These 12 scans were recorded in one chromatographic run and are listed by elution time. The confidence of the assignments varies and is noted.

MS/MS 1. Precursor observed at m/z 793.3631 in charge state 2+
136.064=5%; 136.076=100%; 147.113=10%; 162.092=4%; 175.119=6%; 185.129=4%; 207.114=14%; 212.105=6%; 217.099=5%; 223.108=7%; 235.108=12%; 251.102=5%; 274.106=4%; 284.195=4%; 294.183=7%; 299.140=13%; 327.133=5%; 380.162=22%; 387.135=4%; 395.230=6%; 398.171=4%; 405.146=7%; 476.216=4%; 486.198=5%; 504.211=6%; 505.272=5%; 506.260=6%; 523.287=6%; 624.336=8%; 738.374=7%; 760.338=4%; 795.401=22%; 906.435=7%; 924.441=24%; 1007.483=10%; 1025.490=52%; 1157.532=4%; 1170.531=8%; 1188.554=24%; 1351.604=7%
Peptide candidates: no peptide assigned

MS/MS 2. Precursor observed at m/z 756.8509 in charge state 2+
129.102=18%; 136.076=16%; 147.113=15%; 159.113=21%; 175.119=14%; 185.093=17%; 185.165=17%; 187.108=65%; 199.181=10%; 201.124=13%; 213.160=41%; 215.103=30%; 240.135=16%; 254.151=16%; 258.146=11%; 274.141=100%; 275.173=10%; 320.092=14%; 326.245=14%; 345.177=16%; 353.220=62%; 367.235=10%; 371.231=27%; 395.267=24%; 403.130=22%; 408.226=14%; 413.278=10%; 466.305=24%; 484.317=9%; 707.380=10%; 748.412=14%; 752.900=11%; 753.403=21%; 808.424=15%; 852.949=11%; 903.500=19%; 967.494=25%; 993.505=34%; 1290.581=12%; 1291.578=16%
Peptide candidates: {"DVQ[+0.9840]N[+0.9840]SPYSVM[+15.9949]VGAK": 0.70, "DVQN[+0.9840]SPYSVM[+15.9949]VGAK via the M+1 peak": 0.05, "none of these": 0.25}
Fragment assignments for the leading candidate:
129.102=18% = y(1)-H2O; 136.076=16% = imm(Y); 147.113=15% = y(1); 159.113=21% = n/a; 175.119=14% = n/a; 185.093=17% = n/a; 185.165=17% = n/a; 187.108=65% = a(2); 199.181=10% = n/a; 201.124=13% = y(2)-NH3; 213.160=41% = n/a; 215.103=30% = b(2); 240.135=16% = n/a; 254.151=16% = n/a; 258.146=11% = y(3)-NH3; 274.141=100% = n/a; 275.173=10% = y(3); 320.092=14% = n/a; 326.245=14% = n/a; 345.177=16% = n/a; 353.220=62% = n/a; 367.235=10% = n/a; 371.231=27% = n/a; 395.267=24% = n/a; 403.130=22% = n/a; 408.226=14% = n/a; 413.278=10% = n/a; 466.305=24% = n/a; 484.317=9% = n/a; 707.380=10% = y(7); 748.412=14% = n/a; 752.900=11% = n/a; 753.403=21% = n/a; 808.424=15% = n/a; 852.949=11% = n/a; 903.500=19% = y(9)-CH4SO; 967.494=25% = y(9); 993.505=34% = n/a; 1290.581=12% = n/a; 1291.578=16% = n/a

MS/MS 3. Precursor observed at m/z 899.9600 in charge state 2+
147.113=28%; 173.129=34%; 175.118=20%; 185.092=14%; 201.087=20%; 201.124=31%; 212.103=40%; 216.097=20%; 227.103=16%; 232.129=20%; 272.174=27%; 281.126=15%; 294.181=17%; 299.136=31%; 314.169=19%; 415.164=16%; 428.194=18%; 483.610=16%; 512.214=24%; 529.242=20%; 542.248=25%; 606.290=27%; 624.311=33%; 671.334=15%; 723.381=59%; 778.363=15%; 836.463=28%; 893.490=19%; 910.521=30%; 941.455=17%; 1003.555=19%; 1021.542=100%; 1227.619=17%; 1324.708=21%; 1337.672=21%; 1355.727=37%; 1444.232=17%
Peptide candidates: {"GTGLHSAVLGQPNSFTVN": 0.90}
Cleavages seen: 7 of 17 | Cleavage: one end was not made by the enzyme
Fragment assignments:
147.113=28% = n/a; 173.129=34% = n/a; 175.118=20% = n/a; 185.092=14% = n/a; 201.087=20% = n/a; 201.124=31% = n/a; 212.103=40% = n/a; 216.097=20% = b(3); 227.103=16% = n/a; 232.129=20% = y(2); 272.174=27% = n/a; 281.126=15% = PNS-H2O internal; 294.181=17% = n/a; 299.136=31% = PNS internal; 314.169=19% = n/a; 415.164=16% = n/a; 428.194=18% = n/a; 483.610=16% = n/a; 512.214=24% = n/a; 529.242=20% = n/a; 542.248=25% = n/a; 606.290=27% = n/a; 624.311=33% = b(7); 671.334=15% = n/a; 723.381=59% = b(8); 778.363=15% = y(7); 836.463=28% = b(9); 893.490=19% = b(10); 910.521=30% = n/a; 941.455=17% = n/a; 1003.555=19% = n/a; 1021.542=100% = b(11); 1227.619=17% = n/a; 1324.708=21% = n/a; 1337.672=21% = n/a; 1355.727=37% = n/a; 1444.232=17% = n/a

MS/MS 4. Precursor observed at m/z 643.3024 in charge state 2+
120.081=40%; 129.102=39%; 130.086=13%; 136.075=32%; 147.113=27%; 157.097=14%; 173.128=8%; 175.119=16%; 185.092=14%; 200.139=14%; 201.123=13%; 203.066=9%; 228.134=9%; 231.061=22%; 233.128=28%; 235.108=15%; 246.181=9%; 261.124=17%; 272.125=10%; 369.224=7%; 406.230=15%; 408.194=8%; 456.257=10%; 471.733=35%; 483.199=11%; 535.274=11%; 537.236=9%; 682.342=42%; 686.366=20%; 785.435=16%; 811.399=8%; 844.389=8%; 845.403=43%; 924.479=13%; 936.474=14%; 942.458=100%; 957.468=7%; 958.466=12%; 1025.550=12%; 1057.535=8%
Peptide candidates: {"N[+0.9840]N[+0.9840]IPYFETSAK": 0.99}
Cleavages seen: 7 of 10
Fragment assignments:
120.081=40% = imm(F); 129.102=39% = y(1)-H2O; 130.086=13% = y(1)-NH3; 136.075=32% = imm(Y); 147.113=27% = y(1); 157.097=14% = n/a; 173.128=8% = n/a; 175.119=16% = n/a; 185.092=14% = n/a; 200.139=14% = y(2)-H2O; 201.123=13% = y(2)-NH3; 203.066=9% = a(2); 228.134=9% = n/a; 231.061=22% = b(2); 233.128=28% = PY-CO internal; 235.108=15% = n/a; 246.181=9% = n/a; 261.124=17% = PY internal; 272.125=10% = n/a; 369.224=7% = n/a; 406.230=15% = y(4); 408.194=8% = PYF internal; 456.257=10% = n/a; 471.733=35% = y(8) 2+; 483.199=11% = n/a; 535.274=11% = y(5); 537.236=9% = PYFE internal; 682.342=42% = y(6); 686.366=20% = n/a; 785.435=16% = n/a; 811.399=8% = n/a; 844.389=8% = n/a; 845.403=43% = y(7); 924.479=13% = n/a; 936.474=14% = n/a; 942.458=100% = y(8); 957.468=7% = n/a; 958.466=12% = n/a; 1025.550=12% = n/a; 1057.535=8% = n/a

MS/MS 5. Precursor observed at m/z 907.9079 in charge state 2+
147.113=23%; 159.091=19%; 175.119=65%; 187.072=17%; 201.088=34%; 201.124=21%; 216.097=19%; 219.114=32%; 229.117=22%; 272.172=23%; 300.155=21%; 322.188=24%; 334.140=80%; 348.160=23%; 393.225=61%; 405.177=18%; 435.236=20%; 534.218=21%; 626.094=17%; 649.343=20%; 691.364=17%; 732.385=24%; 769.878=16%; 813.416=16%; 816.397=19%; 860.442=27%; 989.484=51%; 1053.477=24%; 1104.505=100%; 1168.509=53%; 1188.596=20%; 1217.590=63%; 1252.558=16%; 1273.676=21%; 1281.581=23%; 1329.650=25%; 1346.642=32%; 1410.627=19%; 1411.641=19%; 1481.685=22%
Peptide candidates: {"ADFAELN[+0.9840]EQM[+15.9949]QQAFR": 0.99}
Cleavages seen: 10 of 14
Fragment assignments:
147.113=23% = n/a; 159.091=19% = n/a; 175.119=65% = y(1); 187.072=17% = b(2); 201.088=34% = n/a; 201.124=21% = n/a; 216.097=19% = n/a; 219.114=32% = n/a; 229.117=22% = n/a; 272.172=23% = n/a; 300.155=21% = n/a; 322.188=24% = y(2); 334.140=80% = b(3); 348.160=23% = n/a; 393.225=61% = y(3); 405.177=18% = b(4); 435.236=20% = n/a; 534.218=21% = b(5); 626.094=17% = n/a; 649.343=20% = y(5); 691.364=17% = n/a; 732.385=24% = y(6)-CH4SO; 769.878=16% = n/a; 813.416=16% = n/a; 816.397=19% = n/a; 860.442=27% = y(7)-CH4SO; 989.484=51% = y(8)-CH4SO; 1053.477=24% = y(8); 1104.505=100% = y(9)-CH4SO; 1168.509=53% = y(9); 1188.596=20% = n/a; 1217.590=63% = y(10)-CH4SO; 1252.558=16% = n/a; 1273.676=21% = n/a; 1281.581=23% = y(10); 1329.650=25% = n/a; 1346.642=32% = y(11)-CH4SO; 1410.627=19% = y(11); 1411.641=19% = y(11) isotope; 1481.685=22% = y(12)

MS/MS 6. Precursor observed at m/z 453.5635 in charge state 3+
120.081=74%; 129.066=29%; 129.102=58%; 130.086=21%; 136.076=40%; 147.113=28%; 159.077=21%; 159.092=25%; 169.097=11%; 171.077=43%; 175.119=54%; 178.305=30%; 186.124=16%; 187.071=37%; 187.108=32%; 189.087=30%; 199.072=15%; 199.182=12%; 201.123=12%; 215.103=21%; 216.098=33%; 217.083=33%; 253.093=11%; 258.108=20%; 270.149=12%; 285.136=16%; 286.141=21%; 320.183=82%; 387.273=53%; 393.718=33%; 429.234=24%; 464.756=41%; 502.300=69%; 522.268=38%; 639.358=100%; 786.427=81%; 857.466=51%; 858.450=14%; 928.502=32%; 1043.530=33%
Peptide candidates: {"TN[+0.9840]VDAAFHN[+0.9840]LVR": 0.90, "TNVDAAFHN[+0.9840]LVR via the M+1 peak": 0.05}
Cleavages seen: 9 of 11
Fragment assignments for the leading candidate:
120.081=74% = imm(F); 129.066=29% = n/a; 129.102=58% = n/a; 130.086=21% = n/a; 136.076=40% = n/a; 147.113=28% = n/a; 159.077=21% = DA-CO internal; 159.092=25% = n/a; 169.097=11% = n/a; 171.077=43% = n/a; 175.119=54% = y(1); 178.305=30% = n/a; 186.124=16% = n/a; 187.071=37% = DA internal; 187.108=32% = N[+0.9840]V-CO internal; 189.087=30% = a(2); 199.072=15% = b(2)-H2O; 199.182=12% = n/a; 201.123=12% = n/a; 215.103=21% = N[+0.9840]V internal; 216.098=33% = n/a; 217.083=33% = b(2); 253.093=11% = HN[+0.9840] internal; 258.108=20% = DAA internal; 270.149=12% = n/a; 285.136=16% = FH internal; 286.141=21% = VDA internal; 320.183=82% = y(5) 2+; 387.273=53% = y(3); 393.718=33% = y(6) 2+; 429.234=24% = y(7) 2+; 464.756=41% = y(8) 2+; 502.300=69% = y(4); 522.268=38% = y(9) 2+; 639.358=100% = y(5); 786.427=81% = y(6); 857.466=51% = y(7); 858.450=14% = n/a; 928.502=32% = y(8); 1043.530=33% = y(9)

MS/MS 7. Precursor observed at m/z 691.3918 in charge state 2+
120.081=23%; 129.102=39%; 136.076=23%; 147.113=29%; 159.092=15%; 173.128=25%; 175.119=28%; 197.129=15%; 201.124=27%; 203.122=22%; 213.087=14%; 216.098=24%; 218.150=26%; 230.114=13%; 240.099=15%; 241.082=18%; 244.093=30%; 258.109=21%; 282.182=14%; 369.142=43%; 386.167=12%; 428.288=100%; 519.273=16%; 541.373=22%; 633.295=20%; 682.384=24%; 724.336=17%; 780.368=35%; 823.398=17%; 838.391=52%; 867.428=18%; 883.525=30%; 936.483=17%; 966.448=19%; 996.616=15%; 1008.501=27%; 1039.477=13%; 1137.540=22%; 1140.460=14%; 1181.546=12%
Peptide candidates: {"QQ[+0.9840]QLDQVLPLAK": 0.90, "Q[+0.9840]QQLDQVLPLAK": 0.10}
Cleavages seen: 7 of 11
Fragment assignments for the leading candidate:
120.081=23% = n/a; 129.102=39% = y(1)-H2O; 136.076=23% = n/a; 147.113=29% = y(1); 159.092=15% = n/a; 173.128=25% = n/a; 175.119=28% = n/a; 197.129=15% = n/a; 201.124=27% = y(2)-NH3; 203.122=22% = n/a; 213.087=14% = n/a; 216.098=24% = DQ-CO internal; 218.150=26% = y(2); 230.114=13% = a(2); 240.099=15% = b(2)-H2O; 241.082=18% = b(2)-NH3; 244.093=30% = DQ internal; 258.109=21% = b(2); 282.182=14% = PLA internal; 369.142=43% = b(3)-NH3; 386.167=12% = b(3); 428.288=100% = y(4); 519.273=16% = n/a; 541.373=22% = y(5); 633.295=20% = n/a; 682.384=24% = precursor-H2O 2+; 724.336=17% = n/a; 780.368=35% = n/a; 823.398=17% = b(7)-H2O; 838.391=52% = n/a; 867.428=18% = n/a; 883.525=30% = y(8); 936.483=17% = b(8)-H2O; 966.448=19% = n/a; 996.616=15% = y(9); 1008.501=27% = n/a; 1039.477=13% = n/a; 1137.540=22% = n/a; 1140.460=14% = n/a; 1181.546=12% = n/a

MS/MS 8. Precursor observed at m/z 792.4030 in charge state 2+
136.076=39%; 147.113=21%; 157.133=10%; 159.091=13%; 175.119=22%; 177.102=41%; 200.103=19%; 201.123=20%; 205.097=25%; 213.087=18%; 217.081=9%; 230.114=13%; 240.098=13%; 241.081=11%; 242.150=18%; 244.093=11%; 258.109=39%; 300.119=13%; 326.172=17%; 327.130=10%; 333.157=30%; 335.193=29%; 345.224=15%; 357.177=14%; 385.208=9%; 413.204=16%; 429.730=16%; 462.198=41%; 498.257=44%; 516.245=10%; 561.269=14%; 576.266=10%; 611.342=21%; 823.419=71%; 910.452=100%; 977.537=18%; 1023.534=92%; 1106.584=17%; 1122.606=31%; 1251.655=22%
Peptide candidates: {"GFQEVISPN[+0.9840]IYSTK": 0.98}
Cleavages seen: 10 of 13
Fragment assignments:
136.076=39% = imm(Y); 147.113=21% = y(1); 157.133=10% = n/a; 159.091=13% = n/a; 175.119=22% = n/a; 177.102=41% = a(2); 200.103=19% = n/a; 201.123=20% = IS internal; 205.097=25% = b(2); 213.087=18% = PN[+0.9840] internal; 217.081=9% = n/a; 230.114=13% = QE-CO internal; 240.098=13% = QE-H2O internal; 241.081=11% = n/a; 242.150=18% = n/a; 244.093=11% = n/a; 258.109=39% = QE internal; 300.119=13% = SPN[+0.9840] internal; 326.172=17% = PN[+0.9840]I internal; 327.130=10% = n/a; 333.157=30% = b(3); 335.193=29% = y(3); 345.224=15% = n/a; 357.177=14% = QEV internal; 385.208=9% = n/a; 413.204=16% = ISPN[+0.9840] internal; 429.730=16% = n/a; 462.198=41% = b(4); 498.257=44% = y(4); 516.245=10% = n/a; 561.269=14% = b(5); 576.266=10% = PN[+0.9840]IYS internal; 611.342=21% = y(5); 823.419=71% = y(7); 910.452=100% = y(8); 977.537=18% = n/a; 1023.534=92% = y(9); 1106.584=17% = n/a; 1122.606=31% = y(10); 1251.655=22% = y(11)

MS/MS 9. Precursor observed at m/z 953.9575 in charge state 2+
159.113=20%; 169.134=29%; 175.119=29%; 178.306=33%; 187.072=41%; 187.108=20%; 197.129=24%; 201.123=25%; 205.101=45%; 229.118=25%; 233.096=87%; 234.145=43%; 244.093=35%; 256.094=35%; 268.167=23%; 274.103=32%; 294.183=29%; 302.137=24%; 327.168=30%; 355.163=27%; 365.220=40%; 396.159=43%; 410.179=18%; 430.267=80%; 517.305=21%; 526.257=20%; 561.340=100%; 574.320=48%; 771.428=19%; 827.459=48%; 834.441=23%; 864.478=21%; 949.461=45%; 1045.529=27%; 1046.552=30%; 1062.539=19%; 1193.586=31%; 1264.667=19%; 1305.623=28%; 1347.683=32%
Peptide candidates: {"TMYVM[+15.9949]AFSMGPVGSPVSK via the M+2 peak": 0.90}
Cleavages seen: 7 of 17
Fragment assignments:
159.113=20% = n/a; 169.134=29% = n/a; 175.119=29% = n/a; 178.306=33% = n/a; 187.072=41% = n/a; 187.108=20% = n/a; 197.129=24% = n/a; 201.123=25% = n/a; 205.101=45% = a(2); 229.118=25% = n/a; 233.096=87% = b(2); 234.145=43% = y(2); 244.093=35% = n/a; 256.094=35% = n/a; 268.167=23% = n/a; 274.103=32% = n/a; 294.183=29% = n/a; 302.137=24% = n/a; 327.168=30% = n/a; 355.163=27% = n/a; 365.220=40% = n/a; 396.159=43% = b(3); 410.179=18% = n/a; 430.267=80% = y(4); 517.305=21% = n/a; 526.257=20% = n/a; 561.340=100% = n/a; 574.320=48% = y(6); 771.428=19% = n/a; 827.459=48% = y(9); 834.441=23% = n/a; 864.478=21% = n/a; 949.461=45% = n/a; 1045.529=27% = y(11); 1046.552=30% = n/a; 1062.539=19% = n/a; 1193.586=31% = n/a; 1264.667=19% = n/a; 1305.623=28% = n/a; 1347.683=32% = n/a

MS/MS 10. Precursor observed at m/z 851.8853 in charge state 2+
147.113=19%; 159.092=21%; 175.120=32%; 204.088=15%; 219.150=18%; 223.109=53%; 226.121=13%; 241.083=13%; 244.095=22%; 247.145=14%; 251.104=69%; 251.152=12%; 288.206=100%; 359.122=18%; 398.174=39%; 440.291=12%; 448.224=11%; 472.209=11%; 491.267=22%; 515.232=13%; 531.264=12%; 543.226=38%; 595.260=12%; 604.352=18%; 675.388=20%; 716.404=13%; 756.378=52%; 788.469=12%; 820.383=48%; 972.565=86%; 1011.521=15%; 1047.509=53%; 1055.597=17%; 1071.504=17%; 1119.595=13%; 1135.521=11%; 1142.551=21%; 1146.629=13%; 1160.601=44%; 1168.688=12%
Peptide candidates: {"SYFVAWEPQM[+15.9949]WN[+0.9840]K": 0.60, "none of these": 0.40}
Fragment assignments:
147.113=19% = y(1); 159.092=21% = imm(W); 175.120=32% = n/a; 204.088=15% = n/a; 219.150=18% = n/a; 223.109=53% = a(2); 226.121=13% = n/a; 241.083=13% = n/a; 244.095=22% = n/a; 247.145=14% = n/a; 251.104=69% = b(2); 251.152=12% = n/a; 288.206=100% = n/a; 359.122=18% = n/a; 398.174=39% = b(3); 440.291=12% = n/a; 448.224=11% = y(3); 472.209=11% = n/a; 491.267=22% = n/a; 515.232=13% = n/a; 531.264=12% = y(4)-CH4SO; 543.226=38% = n/a; 595.260=12% = y(4); 604.352=18% = n/a; 675.388=20% = n/a; 716.404=13% = n/a; 756.378=52% = y(6)-CH4SO; 788.469=12% = n/a; 820.383=48% = y(6); 972.565=86% = n/a; 1011.521=15% = n/a; 1047.509=53% = n/a; 1055.597=17% = n/a; 1071.504=17% = y(8)-CH4SO; 1119.595=13% = n/a; 1135.521=11% = n/a; 1142.551=21% = n/a; 1146.629=13% = n/a; 1160.601=44% = n/a; 1168.688=12% = n/a

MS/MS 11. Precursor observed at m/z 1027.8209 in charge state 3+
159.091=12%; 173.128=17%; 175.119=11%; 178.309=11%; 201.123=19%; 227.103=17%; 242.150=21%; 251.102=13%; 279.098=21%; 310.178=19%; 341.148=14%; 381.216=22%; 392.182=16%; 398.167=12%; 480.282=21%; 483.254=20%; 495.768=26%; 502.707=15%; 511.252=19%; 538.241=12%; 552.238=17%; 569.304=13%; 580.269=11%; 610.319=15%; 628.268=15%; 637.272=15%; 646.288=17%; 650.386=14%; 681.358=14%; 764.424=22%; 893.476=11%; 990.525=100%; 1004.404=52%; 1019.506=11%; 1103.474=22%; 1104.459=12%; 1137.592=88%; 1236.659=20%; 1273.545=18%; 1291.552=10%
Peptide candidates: {"IQEQMGGDDVTNLYDYVFPENGLVAYK via the M+3 peak": 0.55, "IQEQMGGDDVTN[+0.9840]LYDYVFPENGLVAYK via the M+2 peak": 0.30, "IQEQ[+0.9840]MGGDDVTNLYDYVFPENGLVAYK via the M+2 peak": 0.05}
Fragment assignments for the leading candidate:
159.091=12% = n/a; 173.128=17% = VT-CO internal; 175.119=11% = n/a; 178.309=11% = n/a; 201.123=19% = VT internal; 227.103=17% = PE internal; 242.150=21% = b(2); 251.102=13% = YD-CO internal; 279.098=21% = YD internal; 310.178=19% = y(2); 341.148=14% = PEN internal; 381.216=22% = y(3); 392.182=16% = LYD internal; 398.167=12% = PENG internal; 480.282=21% = y(4); 483.254=20% = n/a; 495.768=26% = y(9) 2+; 502.707=15% = n/a; 511.252=19% = PENGL internal; 538.241=12% = n/a; 552.238=17% = n/a; 569.304=13% = y(10) 2+; 580.269=11% = n/a; 610.319=15% = y(11)-NH3 2+; 628.268=15% = n/a; 637.272=15% = n/a; 646.288=17% = n/a; 650.386=14% = y(6); 681.358=14% = n/a; 764.424=22% = y(7); 893.476=11% = y(8); 990.525=100% = y(9); 1004.404=52% = n/a; 1019.506=11% = n/a; 1103.474=22% = n/a; 1104.459=12% = n/a; 1137.592=88% = y(10); 1236.659=20% = y(11); 1273.545=18% = n/a; 1291.552=10% = n/a

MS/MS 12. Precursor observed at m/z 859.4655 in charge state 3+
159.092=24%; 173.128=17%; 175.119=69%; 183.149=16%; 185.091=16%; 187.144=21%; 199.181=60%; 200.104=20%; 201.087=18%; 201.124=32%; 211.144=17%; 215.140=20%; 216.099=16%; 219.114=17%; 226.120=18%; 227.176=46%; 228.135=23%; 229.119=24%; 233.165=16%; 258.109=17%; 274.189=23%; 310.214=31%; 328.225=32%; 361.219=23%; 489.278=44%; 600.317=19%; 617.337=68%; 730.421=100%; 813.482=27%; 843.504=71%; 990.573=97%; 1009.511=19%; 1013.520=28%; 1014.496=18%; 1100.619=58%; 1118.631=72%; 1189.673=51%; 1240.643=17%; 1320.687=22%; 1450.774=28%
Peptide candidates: {"IITIGGN[+0.9840]QSQINFAQFLLQQSVR": 0.70, "IITIGGNQ[+0.9840]SQINFAQFLLQQSVR": 0.10, "IITIGGNQSQ[+0.9840]INFAQFLLQQSVR": 0.10}
Fragment assignments for the leading candidate:
159.092=24% = n/a; 173.128=17% = n/a; 175.119=69% = y(1); 183.149=16% = n/a; 185.091=16% = n/a; 187.144=21% = IT-CO internal; 199.181=60% = a(2); 200.104=20% = AQ internal; 201.087=18% = n/a; 201.124=32% = n/a; 211.144=17% = n/a; 215.140=20% = IT internal; 216.099=16% = QS internal; 219.114=17% = FA internal; 226.120=18% = n/a; 227.176=46% = b(2); 228.135=23% = IN internal; 229.119=24% = n/a; 233.165=16% = n/a; 258.109=17% = n/a; 274.189=23% = y(2); 310.214=31% = b(3)-H2O; 328.225=32% = b(3); 361.219=23% = y(3); 489.278=44% = y(4); 600.317=19% = y(5)-NH3; 617.337=68% = y(5); 730.421=100% = y(6); 813.482=27% = n/a; 843.504=71% = y(7); 990.573=97% = y(8); 1009.511=19% = n/a; 1013.520=28% = b(10); 1014.496=18% = n/a; 1100.619=58% = y(9)-H2O; 1118.631=72% = y(9); 1189.673=51% = y(10); 1240.643=17% = b(12); 1320.687=22% = n/a; 1450.774=28% = y(12)

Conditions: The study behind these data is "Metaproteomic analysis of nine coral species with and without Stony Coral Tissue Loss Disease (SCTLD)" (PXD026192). Sample details: organism: Pseudodiploria clivosa; material: coral nubbin (tissue with skeleton). The proteins were cleaved with trypsin. Analysis was carried out on Orbitrap Fusion Lumos.